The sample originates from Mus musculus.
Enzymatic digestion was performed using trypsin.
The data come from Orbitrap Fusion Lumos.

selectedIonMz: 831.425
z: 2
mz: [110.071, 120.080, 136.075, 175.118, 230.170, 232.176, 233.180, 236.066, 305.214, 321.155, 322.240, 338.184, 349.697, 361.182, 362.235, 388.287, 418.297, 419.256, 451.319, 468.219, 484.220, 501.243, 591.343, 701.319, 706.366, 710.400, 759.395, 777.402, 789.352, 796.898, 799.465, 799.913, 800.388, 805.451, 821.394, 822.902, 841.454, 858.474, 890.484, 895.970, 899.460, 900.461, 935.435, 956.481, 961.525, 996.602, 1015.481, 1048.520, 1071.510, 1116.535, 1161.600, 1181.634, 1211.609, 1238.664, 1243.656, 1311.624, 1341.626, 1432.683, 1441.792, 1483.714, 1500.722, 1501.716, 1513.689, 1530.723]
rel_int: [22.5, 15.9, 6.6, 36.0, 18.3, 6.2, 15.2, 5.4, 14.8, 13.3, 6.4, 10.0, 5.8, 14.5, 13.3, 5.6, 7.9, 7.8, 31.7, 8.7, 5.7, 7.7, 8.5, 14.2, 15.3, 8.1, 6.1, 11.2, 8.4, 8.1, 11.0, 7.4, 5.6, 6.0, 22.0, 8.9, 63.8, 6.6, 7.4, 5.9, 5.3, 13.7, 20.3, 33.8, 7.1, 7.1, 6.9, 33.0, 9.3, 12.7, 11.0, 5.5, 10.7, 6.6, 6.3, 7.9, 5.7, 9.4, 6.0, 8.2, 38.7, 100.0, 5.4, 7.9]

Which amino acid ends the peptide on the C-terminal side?
It is arginine (R).

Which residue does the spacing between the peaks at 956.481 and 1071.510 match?
The spacing comes out at 115.029. That corresponds to aspartate (D), residue mass 115.027.

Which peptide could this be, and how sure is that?
  [+304.2071]-GTQDN[+0.9840]NLLYYR [0.99]

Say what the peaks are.
136.075 (immonium Y) | 175.118 (y1) | 305.214 (whole tag) | 321.155 (y2-NH3) | 338.184 (y2) | 362.235 (b1) | 484.220 (y3-NH3) | 501.243 (y3) | 591.343 (b3) | 706.366 (b4) | 821.394 (b5) | 841.454 (y6) | 935.435 (b6) | 956.481 (y7) | 1048.520 (b7) | 1071.510 (y8) | 1161.600 (b8)

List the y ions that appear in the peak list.
y1, y2, y3, y6, y7 and y8.

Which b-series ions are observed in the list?
b1, b3, b4, b5, b6, b7 and b8.